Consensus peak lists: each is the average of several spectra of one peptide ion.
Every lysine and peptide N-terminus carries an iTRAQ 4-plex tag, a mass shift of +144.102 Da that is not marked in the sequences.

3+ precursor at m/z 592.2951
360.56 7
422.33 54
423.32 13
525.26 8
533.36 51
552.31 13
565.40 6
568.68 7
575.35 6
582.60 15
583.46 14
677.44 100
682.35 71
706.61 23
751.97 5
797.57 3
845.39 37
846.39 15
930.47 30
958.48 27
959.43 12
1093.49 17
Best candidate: TREGNDLYMEMK
Assignment confidence: fairly high, 90%
Elemental formula: C69[13C]6H123N19[15N]2O24S2
Intensity explained: 71%
Cleavages seen: 4 of 11
Taxon: Arabidopsis thaliana
Peak labels:
360.56 7 ?
422.33 54 y2
423.32 13 y2 iso1
525.26 8 ?
533.36 51 ?
552.31 13 ?
565.40 6 ?
568.68 7 ?
575.35 6 ?
582.60 15 ?
583.46 14 ?
677.44 100 b10(2+)
682.35 71 y4
706.61 23 ?
751.97 5 ?
797.57 3 ?
845.39 37 y5
846.39 15 y5 iso1
930.47 30 b7
958.48 27 y6
959.43 12 y6 iso1
1093.49 17 b8

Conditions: The sample was sourced from Arabidopsis thaliana. How were the ions fragmented? By CID. MS2 resolution: low (0.5 m/z tolerance).